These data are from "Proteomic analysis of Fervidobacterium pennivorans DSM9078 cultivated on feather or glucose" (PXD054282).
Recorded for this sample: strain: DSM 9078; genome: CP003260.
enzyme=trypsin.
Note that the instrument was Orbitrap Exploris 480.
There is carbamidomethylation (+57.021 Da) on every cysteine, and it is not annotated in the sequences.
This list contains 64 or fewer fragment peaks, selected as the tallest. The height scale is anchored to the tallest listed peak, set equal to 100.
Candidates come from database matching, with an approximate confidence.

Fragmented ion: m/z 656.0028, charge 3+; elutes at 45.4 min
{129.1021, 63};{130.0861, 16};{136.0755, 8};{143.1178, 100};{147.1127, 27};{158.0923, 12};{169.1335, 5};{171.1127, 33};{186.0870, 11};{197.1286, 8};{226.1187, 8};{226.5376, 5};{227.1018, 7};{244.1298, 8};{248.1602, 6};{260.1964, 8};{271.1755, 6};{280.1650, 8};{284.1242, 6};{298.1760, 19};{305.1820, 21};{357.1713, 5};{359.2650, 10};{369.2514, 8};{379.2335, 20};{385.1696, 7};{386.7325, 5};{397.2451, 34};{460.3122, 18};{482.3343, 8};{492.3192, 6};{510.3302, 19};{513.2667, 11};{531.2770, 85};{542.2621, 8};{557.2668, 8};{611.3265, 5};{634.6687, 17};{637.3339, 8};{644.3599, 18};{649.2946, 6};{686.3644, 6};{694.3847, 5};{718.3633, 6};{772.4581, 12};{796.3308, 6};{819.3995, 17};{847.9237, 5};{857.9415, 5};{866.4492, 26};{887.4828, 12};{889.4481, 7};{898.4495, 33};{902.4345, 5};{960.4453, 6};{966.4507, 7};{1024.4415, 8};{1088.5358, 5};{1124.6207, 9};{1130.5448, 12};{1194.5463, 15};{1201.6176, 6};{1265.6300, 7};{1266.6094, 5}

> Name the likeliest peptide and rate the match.
AVTFREDM[+15.9949]LDKIPEGTK
Posterior probability: 99%

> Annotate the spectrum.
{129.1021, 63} [y1-H2O];{130.0861, 16} [y1-NH3];{136.0755, 8} [?];{143.1178, 100} [a2];{147.1127, 27} [y1];{158.0923, 12} [?];{169.1335, 5} [?];{171.1127, 33} [b2];{186.0870, 11} [?];{197.1286, 8} [?];{226.1187, 8} [?];{226.5376, 5} [?];{227.1018, 7} [int PE];{244.1298, 8} [int DK];{248.1602, 6} [y2];{260.1964, 8} [?];{271.1755, 6} [?];{280.1650, 8} [?];{284.1242, 6} [int PEG];{298.1760, 19} [?];{305.1820, 21} [y3];{357.1713, 5} [?];{359.2650, 10} [?];{369.2514, 8} [?];{379.2335, 20} [?];{385.1696, 7} [int PEGT];{386.7325, 5} [y7^2];{397.2451, 34} [?];{460.3122, 18} [?];{482.3343, 8} [?];{492.3192, 6} [?];{510.3302, 19} [?];{513.2667, 11} [y5-H2O];{531.2770, 85} [y5];{542.2621, 8} [?];{557.2668, 8} [?];{611.3265, 5} [?];{634.6687, 17} [p-CH4SO^3];{637.3339, 8} [?];{644.3599, 18} [y6];{649.2946, 6} [?];{686.3644, 6} [b6-H2O];{694.3847, 5} [?];{718.3633, 6} [b12^2];{772.4581, 12} [y7];{796.3308, 6} [?];{819.3995, 17} [b7];{847.9237, 5} [y14^2];{857.9415, 5} [?];{866.4492, 26} [y15-CH4SO^2];{887.4828, 12} [y8];{889.4481, 7} [y15-H2O^2];{898.4495, 33} [y15^2];{902.4345, 5} [b8-CH4SO];{960.4453, 6} [?];{966.4507, 7} [?];{1024.4415, 8} [?];{1088.5358, 5} [?];{1124.6207, 9} [?];{1130.5448, 12} [b10-CH4SO];{1194.5463, 15} [b10];{1201.6176, 6} [?];{1265.6300, 7} [?];{1266.6094, 5} [?]

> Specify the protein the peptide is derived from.
Aspartate carbamoyltransferase (Ferpe_0278, H9UA76), residues 270 to 286.

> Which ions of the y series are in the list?
y1, y2, y3, y5, y6, y7, y8, y14 and y15.

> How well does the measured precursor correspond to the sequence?
Calc. m/z 656.0032, error -0.6 ppm.

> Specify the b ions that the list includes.
b2, b7, b10 and b12.